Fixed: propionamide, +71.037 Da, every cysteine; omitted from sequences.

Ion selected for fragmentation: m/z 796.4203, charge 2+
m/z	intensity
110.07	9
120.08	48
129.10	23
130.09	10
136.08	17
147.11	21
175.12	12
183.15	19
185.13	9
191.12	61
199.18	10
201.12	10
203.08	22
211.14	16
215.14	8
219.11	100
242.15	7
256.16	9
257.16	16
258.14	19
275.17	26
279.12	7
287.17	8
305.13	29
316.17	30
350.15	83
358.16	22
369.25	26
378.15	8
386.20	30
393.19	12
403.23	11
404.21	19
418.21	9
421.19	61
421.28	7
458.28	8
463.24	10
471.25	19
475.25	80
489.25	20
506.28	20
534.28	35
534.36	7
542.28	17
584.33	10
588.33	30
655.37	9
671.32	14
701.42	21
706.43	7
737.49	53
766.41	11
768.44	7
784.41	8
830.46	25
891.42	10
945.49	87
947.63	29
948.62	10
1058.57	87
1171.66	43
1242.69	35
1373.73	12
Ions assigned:
147.11	y1 +K
275.17	y2 +Q
404.21	y3 +E
475.25	y4 +A
588.33	y5 +I
701.42	y6 +L
830.46	y7 +E
945.49	y8 +D
1058.57	y9 +I
1171.66	y10 +L
1242.69	y11 +A
1373.73	y12 +M
219.11	b2 +AF
350.15	b3 +M
421.19	b4 +A
534.28	b5 +L
891.42	b8 +IDE
129.10	y1-H2O
130.09	y1-NH3
257.16	y2-H2O
258.14	y2-NH3
386.20	y3-H2O
191.12	a2
393.19	a4
506.28	a5
185.13	AL internal
203.08	MA internal
279.12	FM internal
316.17	MAL internal
358.16	IDE internal
463.24	FMAL internal
471.25	LIDE internal
120.08	Imm-F
Proposed peptide: AFMALIDELIAEQK
Estimated confidence: 99%
Modifications: none | Theoretical neutral mass: 1590.8327 Da | Mass error: -4.2 ppm | Intensity explained: 73% | Backbone bonds with an ion: 12 of 13 | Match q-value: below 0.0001 | Protein: Cytochrome P450 2D14 (CYP2D14, Q01361) | Position in protein: 249-262 | Taxon: Bos taurus

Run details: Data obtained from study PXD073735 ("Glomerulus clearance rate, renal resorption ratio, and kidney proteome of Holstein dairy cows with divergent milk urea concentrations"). Sample species: Bos taurus. The sample: strain: German Holstein; material: kidney cortex and medulla; medium: total mixed ration, 15% crude protein. Digest: trypsin. These spectra were measured on Q Exactive HF.